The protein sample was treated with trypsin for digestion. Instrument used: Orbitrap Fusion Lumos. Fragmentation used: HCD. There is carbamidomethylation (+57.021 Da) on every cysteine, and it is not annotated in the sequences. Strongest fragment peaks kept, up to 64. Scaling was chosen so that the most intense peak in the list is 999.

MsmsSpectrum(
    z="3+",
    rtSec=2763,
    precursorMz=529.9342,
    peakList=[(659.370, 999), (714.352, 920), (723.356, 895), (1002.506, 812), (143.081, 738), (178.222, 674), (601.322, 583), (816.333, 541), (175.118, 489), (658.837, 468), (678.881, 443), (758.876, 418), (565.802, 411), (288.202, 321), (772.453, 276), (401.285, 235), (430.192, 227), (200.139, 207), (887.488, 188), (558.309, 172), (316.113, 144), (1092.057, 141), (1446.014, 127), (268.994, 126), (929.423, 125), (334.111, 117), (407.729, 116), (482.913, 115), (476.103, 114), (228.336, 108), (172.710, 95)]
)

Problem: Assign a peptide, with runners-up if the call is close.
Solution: AAEDAKDDIEELLR [confident]

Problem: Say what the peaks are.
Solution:
m/z 143.081: b2
m/z 175.118: y1
m/z 200.139: int AK
m/z 288.202: y2
m/z 316.113: int AED
m/z 401.285: y3
m/z 430.192: int DAKD
m/z 565.802: y9²⁺
m/z 601.322: y10²⁺
m/z 658.837: y11²⁺
m/z 659.370: y5
m/z 714.352: y12-H2O²⁺
m/z 723.356: y12²⁺
m/z 758.876: y13²⁺
m/z 772.453: y6
m/z 816.333: b8
m/z 887.488: y7
m/z 929.423: b9
m/z 1002.506: y8

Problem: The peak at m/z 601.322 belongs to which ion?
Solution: At m/z 601.322: y10²⁺, corresponding to the last 10 residues (AKDDIEELLR), charge 2+.

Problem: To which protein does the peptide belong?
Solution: Cell division protein FtsZ (ftsZ, I7GBM4), residues 101 to 114.

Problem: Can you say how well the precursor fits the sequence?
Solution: m/z calculated: 529.9335. Resulting error: +1.3 ppm.

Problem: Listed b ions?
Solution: b2, b8 and b9.